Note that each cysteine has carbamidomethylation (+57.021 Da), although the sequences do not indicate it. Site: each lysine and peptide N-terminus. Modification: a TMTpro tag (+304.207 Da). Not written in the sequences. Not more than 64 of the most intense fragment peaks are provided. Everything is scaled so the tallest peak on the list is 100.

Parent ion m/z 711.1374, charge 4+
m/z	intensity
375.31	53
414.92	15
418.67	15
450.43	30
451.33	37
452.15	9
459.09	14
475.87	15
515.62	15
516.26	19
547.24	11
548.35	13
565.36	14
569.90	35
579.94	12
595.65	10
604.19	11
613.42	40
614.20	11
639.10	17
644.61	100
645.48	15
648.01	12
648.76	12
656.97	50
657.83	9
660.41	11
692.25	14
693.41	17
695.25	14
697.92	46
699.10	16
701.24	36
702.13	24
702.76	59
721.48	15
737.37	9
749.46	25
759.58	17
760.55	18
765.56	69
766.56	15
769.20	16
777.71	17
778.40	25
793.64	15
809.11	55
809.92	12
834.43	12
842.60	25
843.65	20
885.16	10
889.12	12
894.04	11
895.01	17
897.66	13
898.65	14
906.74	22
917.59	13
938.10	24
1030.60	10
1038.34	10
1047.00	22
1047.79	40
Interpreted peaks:
- y1, 451.33
- y2, 565.36
- y4, 749.46
- y4++, 375.31
- y8++, 569.90
- y9++, 613.42
- y10++, 656.97
- y11++, 721.48
- y13++, 842.60
- y14++, 906.74
- b3, 660.41
- b4, 759.58
- b6, 917.59
- b7, 1030.60
- b10++, 701.24
- b11++, 765.56
- b12++, 809.11
- b17++, 1047.00
- y2-NH3, 548.35
- b2 or y2-H2O, 547.24
- y1 isotope, 452.15
Leading candidate: ELLVSALQELESSTSNSPSNK [99%]
Molecular formula: C109[13C]14H207N27[15N]4O44
Calculated mass: 2840.5264 Da
Bonds covered: 12 of 20
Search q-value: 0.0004
Measured neutral mass: 2840.520 Da

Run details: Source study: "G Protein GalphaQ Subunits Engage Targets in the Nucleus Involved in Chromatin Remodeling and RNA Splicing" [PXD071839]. Sample organism: Homo sapiens. Recorded for this sample: strain: HEK293A; material: cells; extract: streptavidin pulldown of biotinylated proteins; multiplexed conditions: Galphaq(Q209L)-TurboID, Galphaq(wild type)-TurboID, TurboID-CaaX control. The protease used was trypsin. Fragmentation was carried out by CID, with Orbitrap Fusion as the instrument. Expect fragment mass errors of up to 0.5 m/z.